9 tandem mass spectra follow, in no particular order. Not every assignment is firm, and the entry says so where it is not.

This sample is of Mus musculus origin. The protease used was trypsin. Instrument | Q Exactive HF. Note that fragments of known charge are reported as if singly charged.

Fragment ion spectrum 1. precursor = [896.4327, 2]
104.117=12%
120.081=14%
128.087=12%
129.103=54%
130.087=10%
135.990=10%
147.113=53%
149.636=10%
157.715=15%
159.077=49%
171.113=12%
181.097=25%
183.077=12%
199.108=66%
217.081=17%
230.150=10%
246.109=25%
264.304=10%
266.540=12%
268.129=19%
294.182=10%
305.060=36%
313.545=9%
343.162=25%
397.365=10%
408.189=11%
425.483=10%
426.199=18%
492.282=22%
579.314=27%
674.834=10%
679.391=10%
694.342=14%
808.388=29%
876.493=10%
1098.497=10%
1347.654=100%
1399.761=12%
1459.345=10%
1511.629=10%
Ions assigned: 120.081 = imm(F) | 129.103 = y_1-18 | 130.087 = y_1-17 | 147.113 = y_1 | 159.077 = b_2 | 171.113 = internal PT-28 | 181.097 = internal PT-18 | 199.108 = internal PT | 246.109 = b_3 | 294.182 = y_2 | 343.162 = b_4 | 426.199 = b_5-18 | 492.282 = y_4 | 579.314 = y_5 | 694.342 = y_6 | 808.388 = y_7 | 1347.654 = y_12
First choice: TGSPTPSNQLNDSPTFK at M+1
ID confidence: confident, 99%
Lower-ranked matches: none
Formula: C76H119N21O29; Bond coverage: 10 of 16; Precursor neutral mass: 1790.851 Da (M+1 peak); Stretches of unproven order: T1-G2, P6-L10, P14-T15

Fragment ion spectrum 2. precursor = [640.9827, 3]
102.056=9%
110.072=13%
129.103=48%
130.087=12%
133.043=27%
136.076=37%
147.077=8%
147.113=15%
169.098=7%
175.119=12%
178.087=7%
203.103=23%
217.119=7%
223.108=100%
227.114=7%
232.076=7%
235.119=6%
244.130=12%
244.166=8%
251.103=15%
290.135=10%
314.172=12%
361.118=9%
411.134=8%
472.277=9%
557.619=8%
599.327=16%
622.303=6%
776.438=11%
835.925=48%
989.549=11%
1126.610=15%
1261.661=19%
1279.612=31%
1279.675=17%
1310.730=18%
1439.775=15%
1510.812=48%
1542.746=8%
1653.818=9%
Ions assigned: 102.056 = imm(E) | 110.072 = imm(H) | 129.103 = y_1-18 | 130.087 = y_1-17 | 133.043 = imm(C(cam)) | 136.076 = imm(Y) | 147.113 = y_1 | 223.108 = a_2 | 232.076 = internal C(+57.02)A | 251.103 = b_2 | 314.172 = internal AEI | 361.118 = internal C(+57.02)AE | 411.134 = b_3 | 557.619 = y_14^3+ | 599.327 = y_10^2+ | 776.438 = y_6 | 835.925 = y_14^2+ | 989.549 = y_8 | 1126.610 = y_9 | 1310.730 = y_11 | 1439.775 = y_12 | 1510.812 = y_13 | 1653.818 = y_14-17
First choice: SYC(+57.02)AEIAHNVSSK(+57.02)NRK
ID confidence: leaning, 70%
Lower-ranked matches: none
Precursor neutral mass: 1919.926 Da

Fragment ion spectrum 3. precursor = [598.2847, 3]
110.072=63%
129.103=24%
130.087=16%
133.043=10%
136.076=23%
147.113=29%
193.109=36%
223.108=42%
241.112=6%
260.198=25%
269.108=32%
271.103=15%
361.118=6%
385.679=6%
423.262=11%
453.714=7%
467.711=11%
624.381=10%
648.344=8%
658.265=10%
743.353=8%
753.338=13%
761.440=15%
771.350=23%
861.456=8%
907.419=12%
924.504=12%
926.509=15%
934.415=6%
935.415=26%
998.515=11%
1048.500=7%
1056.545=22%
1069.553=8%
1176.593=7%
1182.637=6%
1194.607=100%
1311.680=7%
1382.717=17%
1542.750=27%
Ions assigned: 110.072 = imm(H) | 133.043 = imm(C(cam)) | 136.076 = imm(Y) | 223.108 = a_2 | 361.118 = internal C(+57.02)AE | 648.344 = y_5 | 861.456 = y_7 | 998.515 = y_8 | 1069.553 = y_9 | 1182.637 = y_10 | 1311.680 = y_11 | 1382.717 = y_12 | 1542.750 = y_13
First choice: SYC(+57.02)AEIAHNVSSK(+57.02)NR
ID confidence: leaning, 70%
Lower-ranked matches: none
Precursor neutral mass: 1791.832 Da

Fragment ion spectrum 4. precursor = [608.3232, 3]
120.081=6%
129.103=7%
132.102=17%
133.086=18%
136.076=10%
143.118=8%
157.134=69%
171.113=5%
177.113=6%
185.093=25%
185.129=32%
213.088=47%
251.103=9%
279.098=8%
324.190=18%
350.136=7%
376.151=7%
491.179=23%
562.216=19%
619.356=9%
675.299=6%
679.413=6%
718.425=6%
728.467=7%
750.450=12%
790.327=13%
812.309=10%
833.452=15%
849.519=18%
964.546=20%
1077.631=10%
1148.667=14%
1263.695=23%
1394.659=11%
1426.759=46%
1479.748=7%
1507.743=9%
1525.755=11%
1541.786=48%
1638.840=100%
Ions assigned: no assignments
First choice: no reliable match
Precursor neutral mass: 1821.948 Da

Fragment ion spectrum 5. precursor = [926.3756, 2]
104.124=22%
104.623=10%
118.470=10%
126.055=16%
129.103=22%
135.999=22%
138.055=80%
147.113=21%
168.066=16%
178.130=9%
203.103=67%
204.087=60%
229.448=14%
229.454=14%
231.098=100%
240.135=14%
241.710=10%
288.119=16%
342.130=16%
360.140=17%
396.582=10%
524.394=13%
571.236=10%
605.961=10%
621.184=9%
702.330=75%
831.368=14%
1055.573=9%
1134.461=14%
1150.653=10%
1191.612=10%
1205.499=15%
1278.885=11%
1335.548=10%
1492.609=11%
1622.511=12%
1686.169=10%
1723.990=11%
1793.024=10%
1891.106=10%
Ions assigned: 129.103 = y_1-18 | 147.113 = y_1 | 203.103 = a_2 | 231.098 = b_2 | 288.119 = internal ESA | 342.130 = b_3-18 | 360.140 = b_3 | 702.330 = y_6 | 831.368 = y_7 | 1134.461 = y_9 | 1205.499 = y_10 | 1492.609 = y_13
First choice: TEESAEAC(+57.02)E(+14.02)EPEDDVK
ID confidence: tentative, 40%
Lower-ranked matches: none
Precursor neutral mass: 1850.737 Da

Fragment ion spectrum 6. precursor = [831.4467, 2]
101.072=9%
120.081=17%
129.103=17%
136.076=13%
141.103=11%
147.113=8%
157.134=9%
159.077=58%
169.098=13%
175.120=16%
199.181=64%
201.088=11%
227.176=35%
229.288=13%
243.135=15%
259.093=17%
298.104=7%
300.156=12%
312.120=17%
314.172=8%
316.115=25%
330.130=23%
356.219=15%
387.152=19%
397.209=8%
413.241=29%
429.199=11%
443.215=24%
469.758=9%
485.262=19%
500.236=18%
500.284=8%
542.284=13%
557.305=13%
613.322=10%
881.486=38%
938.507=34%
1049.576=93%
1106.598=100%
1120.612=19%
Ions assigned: 175.120 = y_1 | 199.181 = a_2 | 227.176 = b_2 | 387.152 = internal E(+57.02)EA | 413.241 = b_3 | 429.199 = internal IE(+57.02)E | 500.236 = internal IE(+57.02)EA | 500.284 = y_4 | 542.284 = b_4 | 613.322 = b_5 | 881.486 = y_8 | 1049.576 = y_10 | 1120.612 = y_11
First choice: IIE(+57.02)EAPAPGINPEVR
ID confidence: doubtful, 35%
Lower-ranked matches: IIEE(+57.02)APAPGINPEVR [doubtful, 35%]
The site of the modification is ambiguous.
Precursor neutral mass: 1660.879 Da

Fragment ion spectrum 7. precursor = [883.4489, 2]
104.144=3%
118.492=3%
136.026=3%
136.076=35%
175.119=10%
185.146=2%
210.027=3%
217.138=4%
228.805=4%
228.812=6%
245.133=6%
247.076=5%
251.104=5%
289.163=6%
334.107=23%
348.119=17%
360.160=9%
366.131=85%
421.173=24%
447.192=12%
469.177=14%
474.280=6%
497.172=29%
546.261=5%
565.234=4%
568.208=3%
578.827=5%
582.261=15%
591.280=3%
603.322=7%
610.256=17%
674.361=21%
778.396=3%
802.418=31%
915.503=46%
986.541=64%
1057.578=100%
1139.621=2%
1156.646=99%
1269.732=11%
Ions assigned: 136.076 = imm(Y) | 175.119 = y_1 | 217.138 = internal MI-28 | 245.133 = internal MI | 247.076 = internal DM | 251.104 = b_2 | 289.163 = y_2 | 334.107 = internal SDM | 348.119 = b_3-18 | 360.160 = internal DMI | 366.131 = b_3 | 447.192 = internal SDMI | 469.177 = a_4 | 474.280 = y_3 | 497.172 = b_4 | 578.827 = y_10^2+ | 582.261 = a_5 | 603.322 = y_4 | 610.256 = b_5 | 674.361 = y_5 | 802.418 = y_6 | 915.503 = y_7 | 986.541 = y_8 | 1057.578 = y_9 | 1139.621 = y_10-17 | 1156.646 = y_10 | 1269.732 = y_11
First choice: YSDMIVAAIQAEK(+57.02)NR
ID confidence: leaning, 75%
Lower-ranked matches: none
Precursor neutral mass: 1764.883 Da

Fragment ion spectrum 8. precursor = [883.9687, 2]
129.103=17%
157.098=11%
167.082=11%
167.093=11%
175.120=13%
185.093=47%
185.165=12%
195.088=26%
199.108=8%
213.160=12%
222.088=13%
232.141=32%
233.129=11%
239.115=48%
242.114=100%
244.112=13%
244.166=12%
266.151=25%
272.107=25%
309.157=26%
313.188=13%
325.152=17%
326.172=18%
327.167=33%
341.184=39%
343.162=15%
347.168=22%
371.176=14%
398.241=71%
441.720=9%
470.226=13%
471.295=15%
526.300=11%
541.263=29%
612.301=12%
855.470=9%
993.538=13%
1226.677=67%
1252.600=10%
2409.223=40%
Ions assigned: 175.120 = y_1 | 232.141 = y_2 | 347.168 = y_3 | 541.263 = b_5 | 1226.677 = y_11
First choice: VDPTQPIDLTQLVN(+0.98)GR
ID confidence: leaning, 70%
Lower-ranked matches: none
Precursor neutral mass: 1765.923 Da

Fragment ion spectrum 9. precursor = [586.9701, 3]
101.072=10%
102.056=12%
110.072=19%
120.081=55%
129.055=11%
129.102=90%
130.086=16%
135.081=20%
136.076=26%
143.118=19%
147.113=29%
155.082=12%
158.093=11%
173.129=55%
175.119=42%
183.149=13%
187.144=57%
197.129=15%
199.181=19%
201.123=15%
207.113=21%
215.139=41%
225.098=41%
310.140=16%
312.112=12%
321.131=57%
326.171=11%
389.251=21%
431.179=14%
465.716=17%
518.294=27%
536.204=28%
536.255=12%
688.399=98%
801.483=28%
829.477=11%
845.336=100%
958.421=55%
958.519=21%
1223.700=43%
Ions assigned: 102.056 = imm(E) | 110.072 = imm(H) | 158.093 = y_1-17 | 175.119 = y_1 | 187.144 = internal TL-28 | 197.129 = internal TL-18 | 215.139 = internal TL | 225.098 = b_2 | 310.140 = internal PPD | 312.112 = internal HC(+71.04) | 326.171 = internal PDL | 389.251 = y_3 | 518.294 = y_4 | 536.204 = b_4 | 536.255 = b_9^2+ | 688.399 = y_6 | 801.483 = y_7 | 845.336 = b_7 | 958.421 = b_8 | 1223.700 = y_11
First choice: SHC(+71.04)HPPDLLGLETLR
ID confidence: leaning, 75%
Lower-ranked matches: none
Precursor neutral mass: 1757.888 Da